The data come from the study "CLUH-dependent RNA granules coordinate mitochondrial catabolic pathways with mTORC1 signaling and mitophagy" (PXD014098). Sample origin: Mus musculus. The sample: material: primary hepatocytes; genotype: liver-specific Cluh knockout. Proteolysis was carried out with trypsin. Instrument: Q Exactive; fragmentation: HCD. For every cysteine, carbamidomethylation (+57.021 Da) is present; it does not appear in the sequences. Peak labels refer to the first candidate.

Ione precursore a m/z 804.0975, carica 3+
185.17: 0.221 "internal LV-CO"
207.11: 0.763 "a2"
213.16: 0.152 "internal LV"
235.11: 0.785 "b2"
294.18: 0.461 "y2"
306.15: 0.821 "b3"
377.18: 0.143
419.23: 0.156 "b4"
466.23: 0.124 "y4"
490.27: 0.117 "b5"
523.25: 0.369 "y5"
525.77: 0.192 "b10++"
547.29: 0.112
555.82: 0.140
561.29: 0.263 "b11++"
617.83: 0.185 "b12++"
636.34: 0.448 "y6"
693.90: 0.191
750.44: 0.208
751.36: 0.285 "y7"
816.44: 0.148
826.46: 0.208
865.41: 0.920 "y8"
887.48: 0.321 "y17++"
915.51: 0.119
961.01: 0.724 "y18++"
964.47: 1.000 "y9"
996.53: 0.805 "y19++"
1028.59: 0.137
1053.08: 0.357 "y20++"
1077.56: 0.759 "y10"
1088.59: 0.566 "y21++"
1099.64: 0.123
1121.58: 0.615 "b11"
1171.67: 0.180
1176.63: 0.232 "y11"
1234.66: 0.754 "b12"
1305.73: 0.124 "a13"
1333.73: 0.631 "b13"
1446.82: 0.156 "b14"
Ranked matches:
1. AYALAFAERGALVIVNDLGGDFK, probability 99%
Mods: none | Error: +0.6 ppm | Explained intensity: 89% | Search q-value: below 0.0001 | Protein match: Peroxisomal multifunctional enzyme type 2 (Hsd17b4, P51660) | Taxon: Mus musculus